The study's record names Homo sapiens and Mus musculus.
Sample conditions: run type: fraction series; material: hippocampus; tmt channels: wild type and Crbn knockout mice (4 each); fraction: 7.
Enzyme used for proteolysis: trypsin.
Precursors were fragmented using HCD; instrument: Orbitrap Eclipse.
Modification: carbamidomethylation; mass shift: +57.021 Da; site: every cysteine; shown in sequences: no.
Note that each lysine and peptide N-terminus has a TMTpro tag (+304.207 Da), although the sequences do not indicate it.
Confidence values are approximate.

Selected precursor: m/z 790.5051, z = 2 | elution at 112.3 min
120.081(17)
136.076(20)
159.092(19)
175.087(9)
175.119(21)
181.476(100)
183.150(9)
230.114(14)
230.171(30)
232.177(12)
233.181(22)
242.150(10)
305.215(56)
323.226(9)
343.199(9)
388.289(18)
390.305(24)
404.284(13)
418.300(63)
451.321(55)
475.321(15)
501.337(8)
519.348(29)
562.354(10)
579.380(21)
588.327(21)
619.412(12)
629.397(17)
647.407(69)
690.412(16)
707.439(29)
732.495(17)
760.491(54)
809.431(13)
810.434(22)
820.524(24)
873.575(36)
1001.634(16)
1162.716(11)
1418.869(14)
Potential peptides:
1. LTQIIQQK, very high, 99%
Mods: only the fixed ones; Intensity explained: 61%; Bond coverage: 7 of 7; Measured neutral mass: 1578.996 Da
Peak annotations:
120.081(17) = ?
136.076(20) = ?
159.092(19) = ?
175.087(9) = ?
175.119(21) = ?
181.476(100) = ?
183.150(9) = ?
230.114(14) = int TQ
230.171(30) = ?
232.177(12) = ?
233.181(22) = ?
242.150(10) = int QI
305.215(56) = cleaved tag
323.226(9) = ?
343.199(9) = int TQI
388.289(18) = ?
390.305(24) = a1
404.284(13) = ?
418.300(63) = b1
451.321(55) = y1
475.321(15) = ?
501.337(8) = b2-H2O
519.348(29) = b2
562.354(10) = y2-NH3
579.380(21) = y2
588.327(21) = ?
619.412(12) = a3
629.397(17) = b3-H2O
647.407(69) = b3
690.412(16) = y3-NH3
707.439(29) = y3
732.495(17) = a4
760.491(54) = b4
809.431(13) = ?
810.434(22) = ?
820.524(24) = y4
873.575(36) = b5
1001.634(16) = b6
1162.716(11) = y7
1418.869(14) = ?